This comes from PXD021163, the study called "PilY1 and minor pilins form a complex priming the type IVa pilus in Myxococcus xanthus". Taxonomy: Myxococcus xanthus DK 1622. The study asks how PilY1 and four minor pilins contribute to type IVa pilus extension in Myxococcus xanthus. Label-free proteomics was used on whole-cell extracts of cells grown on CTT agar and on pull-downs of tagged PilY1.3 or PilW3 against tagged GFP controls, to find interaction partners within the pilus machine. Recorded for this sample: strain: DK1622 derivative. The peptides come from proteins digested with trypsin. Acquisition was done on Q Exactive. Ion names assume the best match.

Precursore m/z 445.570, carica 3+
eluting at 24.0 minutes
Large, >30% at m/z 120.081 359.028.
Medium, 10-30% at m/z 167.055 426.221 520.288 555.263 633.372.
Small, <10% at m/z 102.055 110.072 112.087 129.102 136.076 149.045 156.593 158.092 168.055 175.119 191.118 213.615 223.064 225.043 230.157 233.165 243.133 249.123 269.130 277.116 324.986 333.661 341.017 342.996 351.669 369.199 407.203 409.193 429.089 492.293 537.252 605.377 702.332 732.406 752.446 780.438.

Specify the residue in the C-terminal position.
Arginine, R.

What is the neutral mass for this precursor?
By the relation M = (m/z − 1.00728) × 3, M is 1333.688 Da.

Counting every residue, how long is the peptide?
Residue count: 11.

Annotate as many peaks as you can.
102.055 imm(E), 110.072 imm(H), 112.087 imm(R-NH3), 120.081 imm(F), 136.076 imm(Y), 156.593 y2^2, 158.092 y1-NH3, 175.119 y1, 213.615 y4^2, 249.123 int. FE-CO, 269.130 y5-H2O^2, 277.116 int. FE, 351.669 y6^2, 369.199 y3, 407.203 b3, 409.193 y4-NH3, 426.221 y4, 492.293 a4, 520.288 b4, 537.252 y5-H2O, 555.263 y5, 605.377 a5, 633.372 b5, 702.332 y6, 752.446 a6, 780.438 b6

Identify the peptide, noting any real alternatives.
RYSLLFEGGHR (99%)

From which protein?
Lipoprotein (MXAN_4747, Q1D364), residues 399 to 409.